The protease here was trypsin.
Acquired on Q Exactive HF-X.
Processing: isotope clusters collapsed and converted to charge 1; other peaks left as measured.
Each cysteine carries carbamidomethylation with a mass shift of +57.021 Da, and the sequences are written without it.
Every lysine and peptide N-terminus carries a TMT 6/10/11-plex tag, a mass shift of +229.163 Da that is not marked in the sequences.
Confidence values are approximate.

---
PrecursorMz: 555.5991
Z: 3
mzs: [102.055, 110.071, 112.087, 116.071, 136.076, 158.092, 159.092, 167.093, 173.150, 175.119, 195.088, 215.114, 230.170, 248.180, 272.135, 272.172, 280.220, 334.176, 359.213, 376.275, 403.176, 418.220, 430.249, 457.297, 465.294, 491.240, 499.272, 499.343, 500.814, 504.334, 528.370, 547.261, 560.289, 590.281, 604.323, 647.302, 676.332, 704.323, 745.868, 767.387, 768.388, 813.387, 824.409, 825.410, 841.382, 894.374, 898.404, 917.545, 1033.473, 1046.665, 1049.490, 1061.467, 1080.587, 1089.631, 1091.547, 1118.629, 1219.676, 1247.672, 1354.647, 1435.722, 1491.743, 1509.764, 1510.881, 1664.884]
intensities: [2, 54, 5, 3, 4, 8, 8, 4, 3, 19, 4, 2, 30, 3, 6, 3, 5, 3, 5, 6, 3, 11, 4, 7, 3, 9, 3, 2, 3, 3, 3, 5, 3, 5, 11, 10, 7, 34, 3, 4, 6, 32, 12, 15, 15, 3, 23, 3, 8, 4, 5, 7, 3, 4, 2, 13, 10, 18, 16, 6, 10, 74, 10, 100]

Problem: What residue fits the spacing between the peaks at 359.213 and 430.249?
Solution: Peak-to-peak difference 71.036; matches alanine (A), residue mass 71.037.

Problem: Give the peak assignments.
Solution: 110.071 (H immonium), 704.323 (b5), 813.387 (a6), 230.170 (intact tag), 898.404 (b7), 175.119 (y1), 841.382 (b6), 824.409 (y7), 604.323 (y5), 647.302 (b4), 491.240 (y4), 158.092 (y1-NH3), 1033.473 (a8), 676.332 (a5), 1061.467 (b8), 272.135 (y2-NH3), 590.281 (b3), 112.087 (R-NH3 immonium), 359.213 (b1), 136.076 (Y immonium), 767.387 (y6), 430.249 (b2), 403.176 (y3-NH3), 334.176 (internal GYL), 102.055 (E immonium)

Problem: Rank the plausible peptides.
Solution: EACGGHGYLAMNR
Confidence in the match: confident